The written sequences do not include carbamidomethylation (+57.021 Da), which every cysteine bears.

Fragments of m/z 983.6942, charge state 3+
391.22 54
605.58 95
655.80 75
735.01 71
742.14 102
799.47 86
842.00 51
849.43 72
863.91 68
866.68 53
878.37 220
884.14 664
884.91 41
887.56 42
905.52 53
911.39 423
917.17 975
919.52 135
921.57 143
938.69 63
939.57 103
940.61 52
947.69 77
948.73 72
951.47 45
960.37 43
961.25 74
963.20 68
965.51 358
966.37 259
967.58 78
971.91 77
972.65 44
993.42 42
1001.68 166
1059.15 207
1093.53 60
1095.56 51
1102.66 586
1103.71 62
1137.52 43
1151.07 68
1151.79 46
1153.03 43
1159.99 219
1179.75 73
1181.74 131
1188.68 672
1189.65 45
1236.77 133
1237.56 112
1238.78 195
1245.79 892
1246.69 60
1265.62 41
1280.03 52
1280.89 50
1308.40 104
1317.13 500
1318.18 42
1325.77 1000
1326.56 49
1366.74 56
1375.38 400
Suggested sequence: SLVCNGDSDCDED[+14.0157]SADEDRCEDSER [30%]; or SLVCNGDSDCDEDSADED[+14.0157]RCEDSER [10%]; or SLVCNGDSDCDEDSADEDRCED[+14.0157]SER [10%]; or SLVCNGDSDCDE[+14.0157]DSADEDRCEDSER [10%]
Positional isomers that this scan does not fully resolve.
Observed mass: 2948.061 Da
What each peak is, assuming the first:
| m/z | ion |
|---|---|
| 1325.77 | y22++ |
| 917.17 | y23+++ |
| 1245.79 | y21++ |
| 1188.68 | y20++ |
| 884.14 | y22+++ |
| 1102.66 | y18++ |
| 1375.38 | y23++ |
| 1159.99 | y19++ |
| 1059.15 | y17++ |
| 1001.68 | y16++ |
| 921.57 | y15++ |
| 1236.77 | y21-H2O++ or y21-NH3++ |
| 799.47 | y13++ |
| 655.80 | y10++ |
| 735.01 | y12++ |
| 863.91 | y14++ |
| 391.22 | y3 |
| 1280.03 | b22++ |
| 951.47 | y7 |

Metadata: The biological material was derived from Homo sapiens. Conditions of this sample: material: carotid atherosclerotic plaque tissue; clinical group: carotid atherosclerosis; method: SDS-PAGE in-gel tryptic digest, label-free LC-MS/MS; fraction: gel band 6. Protease used: trypsin. The method of fragmentation was CID. Low-resolution MS/MS; allow 0.5 m/z on fragment masses.